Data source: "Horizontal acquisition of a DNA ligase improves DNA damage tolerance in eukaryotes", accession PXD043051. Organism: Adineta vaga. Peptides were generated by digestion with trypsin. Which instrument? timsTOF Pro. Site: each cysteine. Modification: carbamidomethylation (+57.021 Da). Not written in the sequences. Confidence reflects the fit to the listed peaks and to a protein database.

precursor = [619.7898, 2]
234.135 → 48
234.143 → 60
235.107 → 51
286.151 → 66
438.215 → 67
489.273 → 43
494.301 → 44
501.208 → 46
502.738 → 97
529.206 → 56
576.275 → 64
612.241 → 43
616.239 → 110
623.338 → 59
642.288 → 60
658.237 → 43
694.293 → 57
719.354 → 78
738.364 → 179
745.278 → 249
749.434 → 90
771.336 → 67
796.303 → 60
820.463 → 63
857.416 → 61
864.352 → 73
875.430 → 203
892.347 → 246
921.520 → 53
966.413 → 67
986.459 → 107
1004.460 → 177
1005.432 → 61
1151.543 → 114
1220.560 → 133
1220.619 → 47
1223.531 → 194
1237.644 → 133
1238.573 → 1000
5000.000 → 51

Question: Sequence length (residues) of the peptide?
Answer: Peptide length = 10 residues.

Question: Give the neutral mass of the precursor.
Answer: Taking the proton mass 1.00728 off the m/z and then multiplying by 2 gives 1237.565 Da.

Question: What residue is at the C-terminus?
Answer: Lysine (K).

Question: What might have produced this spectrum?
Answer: SFEHDEFLSK
Confidence in the match: high, 99%

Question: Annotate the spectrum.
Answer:
  234.14 y2
  235.11 b2
  438.22 y7²⁺
  494.30 y4
  501.21 b4
  502.74 y8²⁺
  529.21 int FEHD
  576.28 y9²⁺
  616.24 b5
  623.34 y5
  738.36 y6
  745.28 b6
  857.42 y7-H2O
  864.35 a7
  875.43 y7
  892.35 b7
  986.46 y8-H2O
  1004.46 y8
  1005.43 b8
  1151.54 y9
  1238.57 precursor